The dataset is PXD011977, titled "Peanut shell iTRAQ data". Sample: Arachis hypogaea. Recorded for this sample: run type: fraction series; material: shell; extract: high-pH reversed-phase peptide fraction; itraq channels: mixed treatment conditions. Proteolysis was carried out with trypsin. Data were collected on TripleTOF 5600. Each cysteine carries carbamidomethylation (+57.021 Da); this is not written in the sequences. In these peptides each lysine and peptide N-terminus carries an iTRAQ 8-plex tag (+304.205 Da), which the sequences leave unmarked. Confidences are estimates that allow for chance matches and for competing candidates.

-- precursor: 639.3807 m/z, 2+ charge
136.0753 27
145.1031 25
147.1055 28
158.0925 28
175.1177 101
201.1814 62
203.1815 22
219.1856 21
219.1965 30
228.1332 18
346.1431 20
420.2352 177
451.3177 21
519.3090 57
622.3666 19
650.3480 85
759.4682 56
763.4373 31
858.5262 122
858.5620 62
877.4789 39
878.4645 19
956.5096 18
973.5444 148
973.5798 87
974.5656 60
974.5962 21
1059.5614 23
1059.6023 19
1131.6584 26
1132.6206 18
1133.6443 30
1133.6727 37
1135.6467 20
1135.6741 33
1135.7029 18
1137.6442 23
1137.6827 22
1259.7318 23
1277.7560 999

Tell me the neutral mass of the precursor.
First m/z − 1.00728, then × 2: 1276.747 Da.

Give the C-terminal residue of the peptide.
Arginine (R)

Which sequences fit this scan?
DVMLNLLR
Probability: 0.99
Could also be: none

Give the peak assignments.
158.0925 [y1-NH3], 175.1177 [y1], 420.2352 [b1], 519.3090 [b2], 650.3480 [b3], 759.4682 [y6], 763.4373 [b4], 858.5262 [y7], 877.4789 [b5], 973.5444 [b6-NH3], 1277.7560 [prec]

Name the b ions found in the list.
b1, b2, b3, b4 and b5.

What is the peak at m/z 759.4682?
Ion y6 is the peak at m/z 759.4682: the last 6 residues (MLNLLR), charge 1+.